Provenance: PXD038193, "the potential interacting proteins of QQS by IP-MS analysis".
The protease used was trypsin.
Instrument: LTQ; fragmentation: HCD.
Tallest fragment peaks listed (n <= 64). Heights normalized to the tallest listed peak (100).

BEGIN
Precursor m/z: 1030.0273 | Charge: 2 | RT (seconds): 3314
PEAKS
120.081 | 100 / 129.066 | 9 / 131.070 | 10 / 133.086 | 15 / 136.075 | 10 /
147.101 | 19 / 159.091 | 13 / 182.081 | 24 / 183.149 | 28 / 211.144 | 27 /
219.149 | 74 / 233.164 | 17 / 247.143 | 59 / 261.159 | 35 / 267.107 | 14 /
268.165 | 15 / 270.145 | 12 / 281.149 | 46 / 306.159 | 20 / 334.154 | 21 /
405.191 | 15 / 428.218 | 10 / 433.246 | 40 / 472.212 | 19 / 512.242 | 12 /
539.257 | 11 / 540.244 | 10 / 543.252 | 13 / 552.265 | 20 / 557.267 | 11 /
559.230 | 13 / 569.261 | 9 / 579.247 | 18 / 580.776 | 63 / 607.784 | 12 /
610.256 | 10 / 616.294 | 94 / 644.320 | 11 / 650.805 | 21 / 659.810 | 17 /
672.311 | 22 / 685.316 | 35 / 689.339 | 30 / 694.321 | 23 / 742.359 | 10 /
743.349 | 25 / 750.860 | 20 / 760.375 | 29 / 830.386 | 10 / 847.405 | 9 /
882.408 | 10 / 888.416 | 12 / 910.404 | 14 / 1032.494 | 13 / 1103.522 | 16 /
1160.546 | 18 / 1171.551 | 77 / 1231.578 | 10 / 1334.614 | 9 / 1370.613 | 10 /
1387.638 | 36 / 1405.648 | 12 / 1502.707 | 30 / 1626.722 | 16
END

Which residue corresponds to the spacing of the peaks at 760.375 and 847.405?
Delta = 87.030; match: serine (S) (residue mass 87.032).

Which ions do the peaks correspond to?
y1+ at 182.08, y2+ at 281.15, y3+ at 428.22, b2+ at 334.15, b3+ at 405.19, b6+ at 689.34, b7+ at 760.38, b8+ at 847.41, b11+ at 1032.49, b12+ at 1103.52, b13+ at 1160.55, b14+ at 1231.58, b16+ at 1405.65, b5-NH3+ at 559.23, b6-NH3+ at 672.31, b7-H2O+ at 742.36, b7-NH3+ at 743.35, b8-NH3+ at 830.39, b16-H2O+ at 1387.64, a2+ at 306.16, imm. F at 120.08, imm. Y at 136.08, imm. W at 159.09

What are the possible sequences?
WFAGNLASGGAAGASSLLFVY, probable, 90%

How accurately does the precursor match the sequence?
+9.2 ppm, based on a calculated m/z of 1030.0178.